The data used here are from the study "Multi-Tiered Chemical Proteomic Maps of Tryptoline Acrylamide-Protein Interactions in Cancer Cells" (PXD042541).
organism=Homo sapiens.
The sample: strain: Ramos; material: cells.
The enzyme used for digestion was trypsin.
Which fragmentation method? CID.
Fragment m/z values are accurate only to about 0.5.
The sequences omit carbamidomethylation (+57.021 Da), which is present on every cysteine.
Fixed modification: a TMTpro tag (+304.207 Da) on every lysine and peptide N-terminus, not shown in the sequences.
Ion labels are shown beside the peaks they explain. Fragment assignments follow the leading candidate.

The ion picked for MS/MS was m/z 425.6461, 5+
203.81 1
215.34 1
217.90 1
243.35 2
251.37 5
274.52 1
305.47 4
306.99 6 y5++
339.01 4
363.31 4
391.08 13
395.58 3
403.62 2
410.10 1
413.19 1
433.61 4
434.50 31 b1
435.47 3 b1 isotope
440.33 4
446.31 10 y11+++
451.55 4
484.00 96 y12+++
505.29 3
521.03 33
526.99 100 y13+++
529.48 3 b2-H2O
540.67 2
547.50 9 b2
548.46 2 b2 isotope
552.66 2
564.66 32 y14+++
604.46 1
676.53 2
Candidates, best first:
* EIEIQAHLHHPNILR - 0.85
* something unlisted - 0.15
Formula: C89[13C]7H155N27[15N]2O25; Calculated mass: 2123.1924 Da; Precursor mass error: +0.8 ppm; Explained intensity: 75%; Backbone bonds with an ion: 5 of 14; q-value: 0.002; Protein match: Aurora kinase B (AURKB, Q96GD4)